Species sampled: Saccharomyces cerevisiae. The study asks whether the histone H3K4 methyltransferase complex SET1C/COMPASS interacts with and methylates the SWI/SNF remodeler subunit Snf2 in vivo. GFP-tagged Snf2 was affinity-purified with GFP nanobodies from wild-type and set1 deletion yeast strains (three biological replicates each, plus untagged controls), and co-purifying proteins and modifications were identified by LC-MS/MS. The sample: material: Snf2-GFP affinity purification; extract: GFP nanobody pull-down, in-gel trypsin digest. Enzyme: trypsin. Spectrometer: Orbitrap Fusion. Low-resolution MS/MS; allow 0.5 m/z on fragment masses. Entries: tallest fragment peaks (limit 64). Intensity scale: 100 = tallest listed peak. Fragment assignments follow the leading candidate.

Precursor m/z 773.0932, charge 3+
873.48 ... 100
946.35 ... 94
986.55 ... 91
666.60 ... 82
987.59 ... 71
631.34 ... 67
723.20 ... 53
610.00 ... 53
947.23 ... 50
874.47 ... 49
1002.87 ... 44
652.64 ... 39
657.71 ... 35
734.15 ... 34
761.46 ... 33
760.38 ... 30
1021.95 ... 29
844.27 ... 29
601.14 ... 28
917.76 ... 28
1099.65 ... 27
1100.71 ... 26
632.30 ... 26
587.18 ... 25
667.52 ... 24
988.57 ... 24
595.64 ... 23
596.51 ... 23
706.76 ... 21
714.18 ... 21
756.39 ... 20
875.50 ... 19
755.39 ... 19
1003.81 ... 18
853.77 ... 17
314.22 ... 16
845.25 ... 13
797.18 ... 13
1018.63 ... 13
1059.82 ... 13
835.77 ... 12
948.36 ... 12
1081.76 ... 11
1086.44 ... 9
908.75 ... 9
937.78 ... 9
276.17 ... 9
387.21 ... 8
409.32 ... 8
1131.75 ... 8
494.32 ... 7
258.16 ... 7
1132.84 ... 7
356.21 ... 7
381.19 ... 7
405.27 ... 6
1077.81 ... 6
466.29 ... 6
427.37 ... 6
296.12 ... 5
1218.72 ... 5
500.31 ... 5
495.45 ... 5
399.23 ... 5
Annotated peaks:
* 873.48 = y7
* 946.35 = y16^2
* 986.55 = y8
* 666.60 = b12^2
* 987.59 = y8 iso1
* 631.34 = y5
* 723.20 = b13^2
* 610.00 = b11^2
* 874.47 = y7 iso1
* 1002.87 = y17^2
* 760.38 = y6
* 1021.95 = b18^2
* 844.27 = b15^2
* 917.76 = y15^2
* 1099.65 = y9
* 632.30 = y5 iso1
* 595.64 = b16^3
* 706.76 = y18^3
* 714.18 = b13-H2O^2
* 853.77 = y14^2
* 314.22 = b3
* 797.18 = y13^2
* 1081.76 = b10
* 1086.44 = b19^2 or y19-NH3^2
* 908.75 = y15-H2O^2
* 276.17 = y2
* 387.21 = y3-H2O
* 409.32 = b4-H2O
* 258.16 = y2-H2O
* 405.27 = y3
* 466.29 = b5-H2O
* 427.37 = b4
* 296.12 = b3-H2O
* 1218.72 = b11
* 399.23 = a4
Putative IDs:
#1 EALLGQLLKDHLIIEPEEEK (99%)
Mods: none; Formula: C104H173N25O34; Calculated monoisotopic mass: 2316.2577 Da; Explained intensity: 67%; Cleavages seen: 15 of 19; Protein's organism: Saccharomyces cerevisiae; Residues whose order the peaks leave open: E1-A2, L8-D10, E19-K20